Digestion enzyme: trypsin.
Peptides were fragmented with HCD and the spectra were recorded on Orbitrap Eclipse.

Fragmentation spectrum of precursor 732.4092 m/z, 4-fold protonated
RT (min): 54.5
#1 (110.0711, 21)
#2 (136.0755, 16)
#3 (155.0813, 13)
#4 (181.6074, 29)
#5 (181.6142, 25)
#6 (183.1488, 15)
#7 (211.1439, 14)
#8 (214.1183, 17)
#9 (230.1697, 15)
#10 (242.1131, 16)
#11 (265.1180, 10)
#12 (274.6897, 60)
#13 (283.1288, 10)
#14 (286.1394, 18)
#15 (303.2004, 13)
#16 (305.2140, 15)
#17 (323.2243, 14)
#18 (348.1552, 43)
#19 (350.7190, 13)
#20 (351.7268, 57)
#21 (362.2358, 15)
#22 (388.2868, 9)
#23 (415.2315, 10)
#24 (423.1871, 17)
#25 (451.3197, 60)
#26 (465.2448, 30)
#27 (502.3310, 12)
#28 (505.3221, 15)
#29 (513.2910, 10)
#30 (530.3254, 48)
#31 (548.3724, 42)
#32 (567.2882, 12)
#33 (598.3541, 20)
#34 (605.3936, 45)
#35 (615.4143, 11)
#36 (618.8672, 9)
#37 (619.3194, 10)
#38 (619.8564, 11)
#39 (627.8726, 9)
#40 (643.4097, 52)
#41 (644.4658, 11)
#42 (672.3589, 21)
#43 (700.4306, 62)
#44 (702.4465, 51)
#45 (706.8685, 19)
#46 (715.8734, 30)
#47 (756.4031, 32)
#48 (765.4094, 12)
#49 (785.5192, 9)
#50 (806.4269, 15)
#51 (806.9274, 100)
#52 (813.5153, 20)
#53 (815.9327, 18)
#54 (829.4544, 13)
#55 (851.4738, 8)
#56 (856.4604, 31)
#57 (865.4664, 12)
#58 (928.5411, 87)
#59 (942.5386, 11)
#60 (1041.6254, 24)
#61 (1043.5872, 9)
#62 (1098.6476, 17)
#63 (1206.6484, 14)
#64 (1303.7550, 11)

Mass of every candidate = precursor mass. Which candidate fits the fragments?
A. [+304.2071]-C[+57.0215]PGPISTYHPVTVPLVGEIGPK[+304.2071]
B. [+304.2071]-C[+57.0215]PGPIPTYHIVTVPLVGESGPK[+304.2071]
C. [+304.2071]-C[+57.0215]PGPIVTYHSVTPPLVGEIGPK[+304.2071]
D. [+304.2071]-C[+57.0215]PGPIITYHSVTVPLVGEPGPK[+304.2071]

Which one? D, [+304.2071]-C[+57.0215]PGPIITYHSVTVPLVGEPGPK[+304.2071].

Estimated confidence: highly likely, 90%
Fragment matches: 110.0711 (H immonium), 136.0755 (Y immonium), 155.0813 (internal PG), 183.1488 (internal PI-CO), 211.1439 (internal PI), 265.1180 (internal TY), 274.6897 (y2++), 286.1394 (internal VGE), 303.2004 (y3++), 305.2140 (whole tag), 351.7268 (y4++), 451.3197 (y1), 465.2448 (b1), 548.3724 (y2), 605.3936 (y3), 619.3194 (b3), 672.3589 (b9++), 702.4465 (y4), 706.8685 (b10-H2O++), 715.8734 (b10++), 756.4031 (b11-H2O++), 765.4094 (b11++), 806.9274 (b12-H2O++), 815.9327 (b12++), 829.4544 (b5), 856.4604 (b13-H2O++), 865.4664 (b13++), 942.5386 (b6), 1043.5872 (b7), 1206.6484 (b8)